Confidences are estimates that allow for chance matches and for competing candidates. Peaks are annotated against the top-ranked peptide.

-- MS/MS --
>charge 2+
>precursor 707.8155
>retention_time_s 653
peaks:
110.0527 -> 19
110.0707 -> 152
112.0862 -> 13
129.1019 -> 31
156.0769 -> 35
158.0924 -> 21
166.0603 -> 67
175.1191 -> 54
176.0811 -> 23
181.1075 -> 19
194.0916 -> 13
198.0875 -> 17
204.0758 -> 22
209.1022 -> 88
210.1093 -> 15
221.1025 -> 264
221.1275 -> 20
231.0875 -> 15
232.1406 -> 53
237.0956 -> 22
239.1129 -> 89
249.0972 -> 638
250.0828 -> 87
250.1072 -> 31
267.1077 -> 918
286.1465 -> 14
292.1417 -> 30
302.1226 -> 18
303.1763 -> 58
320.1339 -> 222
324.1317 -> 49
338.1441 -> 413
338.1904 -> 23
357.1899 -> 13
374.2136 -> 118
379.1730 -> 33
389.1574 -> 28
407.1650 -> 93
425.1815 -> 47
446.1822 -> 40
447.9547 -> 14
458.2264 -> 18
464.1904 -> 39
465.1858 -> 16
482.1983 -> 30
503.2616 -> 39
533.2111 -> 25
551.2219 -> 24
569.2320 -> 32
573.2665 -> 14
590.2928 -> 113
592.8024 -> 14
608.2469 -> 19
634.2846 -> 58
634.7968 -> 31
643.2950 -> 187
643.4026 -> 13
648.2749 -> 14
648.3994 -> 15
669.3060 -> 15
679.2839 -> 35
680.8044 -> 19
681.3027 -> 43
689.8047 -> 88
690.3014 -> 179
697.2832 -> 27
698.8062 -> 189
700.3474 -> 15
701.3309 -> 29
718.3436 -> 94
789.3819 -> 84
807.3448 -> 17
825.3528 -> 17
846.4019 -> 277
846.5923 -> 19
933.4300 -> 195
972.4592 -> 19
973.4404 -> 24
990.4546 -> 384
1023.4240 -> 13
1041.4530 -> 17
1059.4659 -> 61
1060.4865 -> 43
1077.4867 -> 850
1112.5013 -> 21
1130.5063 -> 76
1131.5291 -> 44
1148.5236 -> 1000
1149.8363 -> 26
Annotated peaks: y1 +R (175.1191), y2 +G (232.1406), y3 +A (303.1763), y4 +A (374.2136), y5 +E (503.2616), y6 +S (590.2928), y7 +Q (718.3436), y8 +A (789.3819), y9 +G (846.4019), y10 +S (933.4300), y11 +G (990.4546), y12 +S (1077.4867), y13 +A (1148.5236), y14++ +H (643.2950), b2 +EH (267.1077), b3 +A (338.1441), b4 +S (425.1815), b5 +G (482.1983), b6 +S (569.2320), b8 +GA (697.2832), b9 +Q (825.3528), y1-NH3 (158.0924), y3-NH3 (286.1465), y4-NH3 (357.1899), y6-NH3 (573.2665), y11-NH3 (973.4404), y12-H2O (1059.4659), y13-H2O (1130.5063), y14-H2O++ (634.2846), b2-H2O (249.0972), b3-H2O (320.1339), b4-H2O (407.1650), b5-H2O (464.1904), b6-H2O (551.2219), b7-H2O (608.2469), b8-H2O (679.2839), a2 (239.1129), precursor-H2O++ (698.8062), int. HA-CO (181.1075), int. HA (209.1022), H immonium (110.0707), R-NH3 immonium (112.0862)
Match: EHASGSGAQSEAAGR (prob. 0.99)
PTMs: none | Monoisotopic mass: 1413.6233 Da | Mass error: -4.8 ppm | Bond coverage: 14 of 14 | Protein: Nuclear mitotic apparatus protein 1 (NUMA1, Q14980) | Location: 1100-1114 | Organism: Homo sapiens | Neutral mass: 1413.616 Da

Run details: The sample was taken from Homo sapiens. Sample details: strain: A549; material: cell lysate immunoprecipitate; genotype: FGFR3 overexpression; extract: anti-FLAG immunoprecipitation. Cleavage enzyme: trypsin. The spectra come from Orbitrap Exploris 480, and fragmentation was by HCD.